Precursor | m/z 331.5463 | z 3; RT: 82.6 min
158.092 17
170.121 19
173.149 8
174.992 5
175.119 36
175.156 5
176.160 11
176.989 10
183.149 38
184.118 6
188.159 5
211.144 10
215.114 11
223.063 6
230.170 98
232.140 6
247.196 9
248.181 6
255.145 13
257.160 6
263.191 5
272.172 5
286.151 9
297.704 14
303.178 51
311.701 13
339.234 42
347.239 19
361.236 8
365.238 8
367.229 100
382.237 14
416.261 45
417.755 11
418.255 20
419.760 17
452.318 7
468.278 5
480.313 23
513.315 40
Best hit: [+229.1629]-HIPIAGR, probability 90%; alternatively [+229.1629]-HLPLAGR, probability 5%
These differ only by I and L, which have the same mass.
PTMs: a TMT 6/10/11-plex tag on the N-terminus
Mass error: +4.1 ppm
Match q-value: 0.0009
Observed mass: 991.617 Da
Order taken from the database: none
Ion assignments (best match):
158.092 17 y1-NH3
170.121 19 ?
173.149 8 ?
174.992 5 ?
175.119 36 y1
175.156 5 ?
176.160 11 ?
176.989 10 ?
183.149 38 int IP-CO
184.118 6 b1++
188.159 5 ?
211.144 10 int IP
215.114 11 y2-NH3
223.063 6 ?
230.170 98 tag ion
232.140 6 y2
247.196 9 ?
248.181 6 ?
255.145 13 ?
257.160 6 y5++
263.191 5 ?
272.172 5 ?
286.151 9 y3-NH3
297.704 14 ?
303.178 51 y3
311.701 13 ?
339.234 42 a1
347.239 19 ?
361.236 8 ?
365.238 8 ?
367.229 100 b1
382.237 14 ?
416.261 45 y4
417.755 11 ?
418.255 20 ?
419.760 17 ?
452.318 7 a2
468.278 5 ?
480.313 23 b2
513.315 40 y5

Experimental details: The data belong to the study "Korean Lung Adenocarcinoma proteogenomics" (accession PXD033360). The sample originates from Homo sapiens. Proteins were digested with trypsin. MS2 spectra: HCD, acquired on Q Exactive.